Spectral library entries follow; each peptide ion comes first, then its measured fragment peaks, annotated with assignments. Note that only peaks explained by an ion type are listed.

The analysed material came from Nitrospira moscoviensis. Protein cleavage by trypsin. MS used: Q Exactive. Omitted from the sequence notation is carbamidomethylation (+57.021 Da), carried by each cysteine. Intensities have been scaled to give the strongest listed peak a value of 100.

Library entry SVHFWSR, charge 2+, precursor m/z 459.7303
110.071   100% = imm(H);
159.112   47% = a(2)+;
595.296   42% = y(4)+;
366.680   38% = y(5)++;
448.228   28% = y(3)+;
72.081   24% = imm(V);
175.118   19% = y(1)+;
732.353   16% = y(5)+;
285.134   13% = int. HF;
306.154   13% = b(3)-H2O+;
257.138   12% = int. HF-CO;
324.166   12% = b(3)+;
120.080   8% = imm(F);
262.150   5% = y(2)+;
112.087   5% = imm(R-NH3);
245.124   3% = y(2)-NH3+
Confidence in the match: 99%